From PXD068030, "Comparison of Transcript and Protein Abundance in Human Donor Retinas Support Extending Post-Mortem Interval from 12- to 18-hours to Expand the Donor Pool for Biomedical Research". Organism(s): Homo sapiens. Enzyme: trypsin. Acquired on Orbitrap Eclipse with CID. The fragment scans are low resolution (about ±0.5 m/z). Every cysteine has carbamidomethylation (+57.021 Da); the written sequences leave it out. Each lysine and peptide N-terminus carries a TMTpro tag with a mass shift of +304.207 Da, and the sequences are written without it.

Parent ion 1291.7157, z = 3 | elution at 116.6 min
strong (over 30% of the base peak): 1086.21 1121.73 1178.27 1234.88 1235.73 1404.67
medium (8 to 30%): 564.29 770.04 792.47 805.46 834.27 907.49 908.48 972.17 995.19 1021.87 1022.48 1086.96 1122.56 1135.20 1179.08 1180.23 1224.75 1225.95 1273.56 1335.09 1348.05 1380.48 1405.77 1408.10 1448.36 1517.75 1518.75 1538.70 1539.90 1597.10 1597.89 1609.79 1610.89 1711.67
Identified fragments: {"y2": 564.29, "b11(2+)": 770.04, "y4": 792.47, "b12(2+)": 805.46, "b13(2+)": 834.27, "y5": 907.49, "y5 iso1": 908.48, "b15(2+)": 972.17, "b17(2+)": 1086.21, "b18(2+)": 1121.73, "b19(2+)": 1178.27, "b8": 1224.75, "b20(2+)": 1234.88, "y9-NH3": 1273.56, "y10": 1404.67, "y10 iso1": 1405.77, "y11": 1517.75, "y11 iso1": 1518.75, "b11": 1538.70, "b12": 1609.79, "b29(2+)": 1711.67}
Best hit: LNLIHSEISNLAGFEVEAIINPTNADIDLK selected as M+1 [55%] or LNLIHSEISNLAGFEVEAIINPTN[Deamidated]ADIDLK [20%] or LNLIHSEISNLAGFEVEAIIN[Deamidated]PTNADIDLK [10%] or another sequence or form [15%]
Protein: Isoform 2 of Core histone macro-H2A.1 (MACROH2A1, O75367-1)
Organism: Homo sapiens
Measured neutral mass: 3872.125 Da (M+1 peak)